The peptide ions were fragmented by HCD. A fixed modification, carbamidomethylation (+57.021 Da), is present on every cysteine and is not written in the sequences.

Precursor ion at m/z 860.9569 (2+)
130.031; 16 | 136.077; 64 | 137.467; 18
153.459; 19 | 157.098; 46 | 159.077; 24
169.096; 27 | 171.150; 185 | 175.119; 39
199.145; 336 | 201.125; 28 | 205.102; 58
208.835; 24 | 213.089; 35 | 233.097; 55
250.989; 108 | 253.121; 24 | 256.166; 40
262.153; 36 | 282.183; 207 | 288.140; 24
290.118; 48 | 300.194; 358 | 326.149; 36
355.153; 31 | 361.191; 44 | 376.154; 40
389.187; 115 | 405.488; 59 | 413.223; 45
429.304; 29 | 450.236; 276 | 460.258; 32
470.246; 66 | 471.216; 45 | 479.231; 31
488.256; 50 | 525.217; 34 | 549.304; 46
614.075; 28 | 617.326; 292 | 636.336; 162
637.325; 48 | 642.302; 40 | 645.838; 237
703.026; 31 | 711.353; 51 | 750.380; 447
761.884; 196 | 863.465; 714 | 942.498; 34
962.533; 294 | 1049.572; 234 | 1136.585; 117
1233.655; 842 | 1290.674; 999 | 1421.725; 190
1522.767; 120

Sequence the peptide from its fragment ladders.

Precursor neutral mass is 1719.899 Da (m/z 860.9569, charge state 2+).

In the y series, reading runs from the C-terminus and begins at water plus a proton (19.018):
y1 175.119: +156.101 = R
y2 262.153: +87.034 = S
y4 450.236: +188.083 = tentatively S + T, order unknown
y5 549.304: +99.068 = V
y6 636.336: +87.032 = S
y7 750.380: +114.044 = N
y8 863.465: +113.085 = L/I
y9 962.533: +99.068 = V
y10 1049.572: +87.039 = S
y11 1136.585: +87.013 = S
y12 1233.655: +97.070 = P
y13 1290.674: +57.019 = G
y14 1421.725: +131.051 = M
y15 1522.767: +101.042 = T
Whole peptide (MH+) minus the last y ion: 198.14 = a gap consistent with V + V

For the b series, read from the N-terminus and start from a proton (1.007):
b2 199.145: +198.138 = a gap consistent with V + V
b3 300.194: +101.049 = T
b5 488.256: +188.062 = tentatively G + M, or S + T, order unknown

Together the steps give <gap 198.138>TMGPSSVLNSV<gap 188.083>SR, with each open stretch written as its mass. Leu and Ile weigh the same, so both are written L.

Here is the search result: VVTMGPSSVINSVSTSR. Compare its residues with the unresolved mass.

VV weighs 198.137, for the gap of 198.138.
ST weighs 188.080, for the gap of 188.083.
The peptide's calculated mass is 1719.883 Da.

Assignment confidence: very strong
Peaks accounted for: 175.119 is y1, 262.153 is y2, 450.236 is y4, 549.304 is y5, 636.336 is y6, 750.380 is y7, 863.465 is y8, 962.533 is y9, 1049.572 is y10, 1136.585 is y11, 1233.655 is y12, 617.326 is y12^2, 1290.674 is y13, 645.838 is y13^2, 1421.725 is y14, 711.353 is y14^2, 1522.767 is y15, 761.884 is y15^2, 199.145 is b2, 300.194 is b3, 488.256 is b5, 637.325 is y13-NH3^2, 282.183 is b3-H2O, 413.223 is b4-H2O, 470.246 is b5-H2O, 171.150 is a2, 201.125 is int. VT, 205.102 is int. TM-CO, 233.097 is int. TM, 290.118 is int. TMG, 389.187 is int. VTMG